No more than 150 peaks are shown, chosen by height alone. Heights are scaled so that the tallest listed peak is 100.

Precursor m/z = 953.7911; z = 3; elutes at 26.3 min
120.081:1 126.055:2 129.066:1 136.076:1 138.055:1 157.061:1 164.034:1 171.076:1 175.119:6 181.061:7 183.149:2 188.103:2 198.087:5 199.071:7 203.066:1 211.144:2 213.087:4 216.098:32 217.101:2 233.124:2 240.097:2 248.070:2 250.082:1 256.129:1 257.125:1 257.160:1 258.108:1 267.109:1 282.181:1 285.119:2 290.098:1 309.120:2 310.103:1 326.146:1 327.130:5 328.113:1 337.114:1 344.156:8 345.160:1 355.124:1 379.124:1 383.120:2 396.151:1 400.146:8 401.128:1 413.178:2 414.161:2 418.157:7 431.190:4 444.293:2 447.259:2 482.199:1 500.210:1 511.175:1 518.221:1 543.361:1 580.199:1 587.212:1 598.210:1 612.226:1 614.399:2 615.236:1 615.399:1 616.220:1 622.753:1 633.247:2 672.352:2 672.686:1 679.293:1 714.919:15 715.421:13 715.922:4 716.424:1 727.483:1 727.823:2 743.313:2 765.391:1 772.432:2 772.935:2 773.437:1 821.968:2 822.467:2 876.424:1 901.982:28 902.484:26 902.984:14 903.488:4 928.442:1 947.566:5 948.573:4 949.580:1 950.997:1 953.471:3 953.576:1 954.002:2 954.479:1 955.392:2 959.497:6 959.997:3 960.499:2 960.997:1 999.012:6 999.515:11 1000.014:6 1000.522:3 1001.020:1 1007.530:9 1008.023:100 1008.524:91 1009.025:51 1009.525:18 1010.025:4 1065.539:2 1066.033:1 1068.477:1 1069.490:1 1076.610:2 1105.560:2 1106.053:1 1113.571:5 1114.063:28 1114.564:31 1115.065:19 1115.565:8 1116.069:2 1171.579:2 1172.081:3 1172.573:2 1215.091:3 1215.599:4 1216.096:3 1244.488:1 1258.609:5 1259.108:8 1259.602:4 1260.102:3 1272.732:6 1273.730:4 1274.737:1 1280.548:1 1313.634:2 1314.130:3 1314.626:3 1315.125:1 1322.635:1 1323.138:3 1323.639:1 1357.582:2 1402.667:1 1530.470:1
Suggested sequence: SQQSSDPDPN(deam)C(cam)VDRPVEGYLAVAVVR (confident, 99%)
Elemental formula: C120H191N35O44S
Calculated mass: 2858.3505 Da
Neutral mass: 2858.351 Da
Marked peaks: y18++ at 1008.023 | y18++ M+1 at 1008.524 | y18++ M+2 at 1009.025 | b2 at 216.098 | y20++ M+1 at 1114.564 | y20++ at 1114.063 | y16++ at 901.982 | y16++ M+1 at 902.484 | y20++ M+2 at 1115.065 | y18++ M+3 at 1009.525 | y13++ at 714.919 | y16++ M+2 at 902.984 | y13++ M+1 at 715.421 | y18-NH3++ at 999.515 | y23++ M+1 at 1259.108 | b3 at 344.156 | y20++ M+3 at 1115.565 | b2-NH3 at 199.071 | internal QSSD at 418.157 | y12 at 1272.732 | y1 at 175.119 | y17++ at 959.497 | y18-NH3++ M+1 at 1000.014 | y18-H2O++ at 999.012 | y9 at 947.566 | y23++ at 1258.609 | b3-NH3 at 327.130 | b2-H2O at 198.087 | y13++ M+2 at 715.922 | y9 M+1 at 948.573 | y16++ M+3 at 903.488 | y23++ M+2 at 1259.602 | y12 M+1 at 1273.730 | internal DP at 213.087 | y22++ M+1 at 1215.599 | b4 at 431.190 | y24-NH3++ M+1 at 1314.626 | y24-NH3++ at 1314.130 | y24++ M+1 at 1323.138 | y21++ M+1 at 1172.081 | y18-NH3++ M+2 at 1000.522 | y22++ M+2 at 1216.096 | y22++ at 1215.091 | y23++ M+3 at 1260.102 | y17++ M+1 at 959.997 | a2 at 188.103 | y10 at 1076.610 | y15++ at 821.968 | y6 at 614.399 | y17++ M+2 at 960.499 | y15++ M+1 at 822.467 | b4-H2O at 413.178 | y21++ at 1171.579 | internal YLAV at 447.259 | b6 at 633.247 | y4 at 444.293 | internal PN(deam)C(cam)VDR at 743.313 | b2 M+1 at 217.101 | y19++ at 1065.539 | b4-NH3 at 414.161 | y14++ at 772.432 | y21++ M+2 at 1172.573 | y14++ M+1 at 772.935 | y24-H2O++ at 1313.634 | y24++ at 1322.635 | y7 at 727.483 | y24-NH3++ M+2 at 1315.125 | internal PN(deam)C(cam)VD at 587.212 | y2-NH3 at 257.160 | internal QQ at 257.125 | y19++ M+1 at 1066.033 | y5 at 543.361 | b6-NH3 at 616.220 | b6-H2O at 615.236 | y12 M+2 at 1274.737 | internal SD at 203.066 | y6 M+1 at 615.399 | b3 M+1 at 345.160 | y18-NH3++ M+3 at 1001.020 | y9 M+2 at 949.580 | y17++ M+3 at 960.997 | internal SSD at 290.098 | y14++ M+2 at 773.437 | b3-H2O at 326.146 | b5-H2O at 500.210 | imm. Y at 136.076 | y13++ M+3 at 716.424 | b5 at 518.221 | internal DPD at 328.113 | y24++ M+2 at 1323.639

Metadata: Species of origin: Homo sapiens. Conditions of this sample: material: sputum. The protease here was trypsin. The data come from Q Exactive HF.